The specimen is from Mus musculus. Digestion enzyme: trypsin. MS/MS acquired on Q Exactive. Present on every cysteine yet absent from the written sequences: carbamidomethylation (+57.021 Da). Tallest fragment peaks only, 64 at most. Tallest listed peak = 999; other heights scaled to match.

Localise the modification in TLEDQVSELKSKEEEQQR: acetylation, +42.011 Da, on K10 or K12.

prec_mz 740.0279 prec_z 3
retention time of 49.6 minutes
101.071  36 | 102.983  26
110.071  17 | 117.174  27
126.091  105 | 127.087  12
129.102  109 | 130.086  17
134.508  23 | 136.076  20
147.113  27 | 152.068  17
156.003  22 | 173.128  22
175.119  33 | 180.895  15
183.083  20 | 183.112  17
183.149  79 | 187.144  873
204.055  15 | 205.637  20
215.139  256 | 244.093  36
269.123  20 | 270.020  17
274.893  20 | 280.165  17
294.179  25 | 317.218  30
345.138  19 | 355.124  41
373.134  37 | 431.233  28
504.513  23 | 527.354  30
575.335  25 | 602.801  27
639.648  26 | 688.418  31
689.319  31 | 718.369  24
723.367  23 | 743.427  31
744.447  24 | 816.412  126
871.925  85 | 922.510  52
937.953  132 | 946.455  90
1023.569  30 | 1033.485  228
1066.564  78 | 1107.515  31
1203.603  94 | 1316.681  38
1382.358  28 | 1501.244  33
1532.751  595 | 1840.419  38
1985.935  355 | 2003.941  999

Judged by y7 at 946.455 and y8 at 1033.485, the fit is to K10 and not to K12. So it is K10: TLEDQVSELK[Acetyl]SKEEEQQR.

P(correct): 0.99
Peak annotations: y1 175.119, y3 431.233, y5 689.319, y7 946.455, y8 1033.485, y9 1203.603, y10 1316.681, y11(2+) 723.367, y12 1532.751, y13(2+) 816.412, y15(2+) 937.953, y16 2003.941, b2 215.139, y14-NH3(2+) 871.925, y16-H2O 1985.935, a2 187.144, internal-DQ 244.093, internal-EDQ-H2O 355.124, internal-EDQ 373.134, Q immonium 101.071, K(ac)-NH3 immonium 126.091